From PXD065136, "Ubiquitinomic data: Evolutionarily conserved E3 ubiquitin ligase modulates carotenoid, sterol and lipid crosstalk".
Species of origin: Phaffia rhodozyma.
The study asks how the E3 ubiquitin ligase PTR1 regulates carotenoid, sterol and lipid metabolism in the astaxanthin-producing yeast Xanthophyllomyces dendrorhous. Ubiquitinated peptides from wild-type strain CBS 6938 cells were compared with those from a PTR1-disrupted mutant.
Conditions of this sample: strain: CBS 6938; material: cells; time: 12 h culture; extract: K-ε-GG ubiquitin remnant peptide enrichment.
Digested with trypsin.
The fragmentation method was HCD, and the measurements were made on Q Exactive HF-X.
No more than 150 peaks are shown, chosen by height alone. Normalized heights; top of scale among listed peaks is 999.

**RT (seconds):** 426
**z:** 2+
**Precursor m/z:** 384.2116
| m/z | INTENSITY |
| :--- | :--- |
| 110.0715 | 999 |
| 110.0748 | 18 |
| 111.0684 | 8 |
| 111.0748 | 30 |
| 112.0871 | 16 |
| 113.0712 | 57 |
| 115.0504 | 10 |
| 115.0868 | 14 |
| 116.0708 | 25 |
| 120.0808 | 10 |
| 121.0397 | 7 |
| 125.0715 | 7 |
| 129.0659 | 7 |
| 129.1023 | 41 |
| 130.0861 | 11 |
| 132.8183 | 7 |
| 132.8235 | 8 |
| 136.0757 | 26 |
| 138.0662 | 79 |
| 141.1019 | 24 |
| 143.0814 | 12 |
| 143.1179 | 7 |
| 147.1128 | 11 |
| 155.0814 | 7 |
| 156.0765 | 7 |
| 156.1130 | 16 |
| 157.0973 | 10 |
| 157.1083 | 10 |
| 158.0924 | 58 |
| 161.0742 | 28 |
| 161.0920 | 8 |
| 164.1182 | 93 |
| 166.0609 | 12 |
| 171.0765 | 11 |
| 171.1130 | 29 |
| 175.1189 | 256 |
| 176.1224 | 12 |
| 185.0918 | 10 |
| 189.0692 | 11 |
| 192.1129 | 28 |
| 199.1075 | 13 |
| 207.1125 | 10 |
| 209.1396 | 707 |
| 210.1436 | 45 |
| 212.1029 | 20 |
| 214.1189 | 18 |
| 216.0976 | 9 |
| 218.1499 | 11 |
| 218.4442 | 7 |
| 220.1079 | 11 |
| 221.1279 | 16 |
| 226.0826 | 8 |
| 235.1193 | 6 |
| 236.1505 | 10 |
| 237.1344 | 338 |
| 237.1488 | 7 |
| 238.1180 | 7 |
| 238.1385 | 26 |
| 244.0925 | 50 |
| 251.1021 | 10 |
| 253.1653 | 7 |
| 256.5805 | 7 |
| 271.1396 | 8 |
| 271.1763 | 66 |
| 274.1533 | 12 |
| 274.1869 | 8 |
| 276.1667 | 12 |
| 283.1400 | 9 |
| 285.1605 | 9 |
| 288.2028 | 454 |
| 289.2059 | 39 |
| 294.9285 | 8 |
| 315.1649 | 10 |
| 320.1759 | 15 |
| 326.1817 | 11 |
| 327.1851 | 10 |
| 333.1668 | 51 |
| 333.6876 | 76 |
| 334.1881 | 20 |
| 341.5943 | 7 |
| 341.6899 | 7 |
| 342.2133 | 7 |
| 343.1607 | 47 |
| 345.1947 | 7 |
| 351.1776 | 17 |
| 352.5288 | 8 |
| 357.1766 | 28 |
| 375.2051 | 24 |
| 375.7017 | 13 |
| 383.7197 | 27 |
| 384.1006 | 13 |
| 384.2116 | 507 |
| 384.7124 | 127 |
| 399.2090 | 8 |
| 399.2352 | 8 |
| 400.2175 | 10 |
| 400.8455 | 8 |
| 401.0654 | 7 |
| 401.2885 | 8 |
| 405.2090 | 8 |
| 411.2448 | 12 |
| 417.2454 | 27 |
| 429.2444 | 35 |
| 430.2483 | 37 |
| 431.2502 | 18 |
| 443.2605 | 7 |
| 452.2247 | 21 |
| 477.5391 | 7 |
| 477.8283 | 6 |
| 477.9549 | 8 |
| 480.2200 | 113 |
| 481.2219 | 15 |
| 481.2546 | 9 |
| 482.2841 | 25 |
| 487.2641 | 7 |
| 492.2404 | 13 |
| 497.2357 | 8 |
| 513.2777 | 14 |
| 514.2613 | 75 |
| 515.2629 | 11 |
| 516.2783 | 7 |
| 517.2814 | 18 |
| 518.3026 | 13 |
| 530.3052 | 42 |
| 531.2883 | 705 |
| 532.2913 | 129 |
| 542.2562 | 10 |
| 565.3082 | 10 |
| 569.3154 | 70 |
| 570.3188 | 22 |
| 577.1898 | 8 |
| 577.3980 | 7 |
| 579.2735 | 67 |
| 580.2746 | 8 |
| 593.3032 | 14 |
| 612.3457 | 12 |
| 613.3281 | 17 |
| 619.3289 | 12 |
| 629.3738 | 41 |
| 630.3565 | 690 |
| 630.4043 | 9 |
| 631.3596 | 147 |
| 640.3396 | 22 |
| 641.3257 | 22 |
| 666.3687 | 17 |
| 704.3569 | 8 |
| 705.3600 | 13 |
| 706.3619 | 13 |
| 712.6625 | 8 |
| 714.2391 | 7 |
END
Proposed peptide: TPSAHVR, 70%
Neutral mass: 766.409 Da
Peak identities: 110.07 imm. H, 111.07 imm. H isotope, 112.09 imm. R-NH3, 157.11 y1-H2O, 158.09 y1-NH3, 171.11 a2, 175.12 y1, 176.12 y1 isotope, 199.11 b2, 274.19 y2, 285.16 y5++, 333.69 y6++, 334.19 y6++ isotope, 357.18 b4, 375.21 precursor-H2O++, 375.70 precursor-NH3++, 384.21 precursor++, 384.71 precursor++ isotope, 411.24 y3, 482.28 y4, 565.31 a6, 569.32 y5, 570.32 y5 isotope, 593.30 b6, 666.37 y6